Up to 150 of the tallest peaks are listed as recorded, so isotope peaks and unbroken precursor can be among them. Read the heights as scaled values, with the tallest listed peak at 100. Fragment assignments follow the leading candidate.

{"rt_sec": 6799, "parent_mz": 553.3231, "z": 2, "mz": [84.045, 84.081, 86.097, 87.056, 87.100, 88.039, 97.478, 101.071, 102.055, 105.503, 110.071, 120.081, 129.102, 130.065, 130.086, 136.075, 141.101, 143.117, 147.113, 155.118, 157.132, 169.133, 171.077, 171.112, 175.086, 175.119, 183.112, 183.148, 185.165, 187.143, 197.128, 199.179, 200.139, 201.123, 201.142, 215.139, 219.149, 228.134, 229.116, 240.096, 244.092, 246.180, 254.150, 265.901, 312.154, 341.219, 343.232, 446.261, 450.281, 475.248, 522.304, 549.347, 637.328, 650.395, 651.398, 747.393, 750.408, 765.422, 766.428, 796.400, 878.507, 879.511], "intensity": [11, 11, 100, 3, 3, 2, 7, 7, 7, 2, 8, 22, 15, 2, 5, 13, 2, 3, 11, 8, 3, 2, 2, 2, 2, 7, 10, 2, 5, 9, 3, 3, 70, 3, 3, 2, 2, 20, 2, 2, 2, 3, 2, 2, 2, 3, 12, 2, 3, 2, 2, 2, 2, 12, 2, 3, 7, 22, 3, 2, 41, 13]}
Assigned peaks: 147.113 -> y1, 450.281 -> y3, 549.347 -> y4, 650.395 -> y5, 765.422 -> y6, 878.507 -> y7, 228.134 -> b2, 341.219 -> b3, 129.102 -> y1-H2O, 130.086 -> y1-NH3, 87.056 -> a1, 200.139 -> a2, 183.112 -> internal-TV-H2O, 201.123 -> internal-TV, 229.116 -> internal-LD, 84.081 -> imm(K-NH3), 86.097 -> imm(L/I), 88.039 -> imm(D), 120.081 -> imm(F), 87.100 -> imm(L/I) 13C, 201.142 -> a2 13C, 651.398 -> y5 13C, 766.428 -> y6 13C, 879.511 -> y7 13C
Leading candidate: NILDTVFRK (prob. 0.99)
Modifications: none | Molecular formula: C50H84N14O14 | Error: +2.3 ppm | Intensity explained: 70% | Bond coverage: 6 of 8 | Taxon: Saccharomyces cerevisiae | Residues the ladder does not order: N1-I2, F7-R8

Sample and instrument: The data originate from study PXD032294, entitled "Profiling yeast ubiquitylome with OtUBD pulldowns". The sample derives from Saccharomyces cerevisiae. Sample conditions: material: whole cell lysate, affinity pulldown eluate; medium: YPD; time: mid-exponential phase. Enzyme used for proteolysis: trypsin. The peptides were measured on Q Exactive.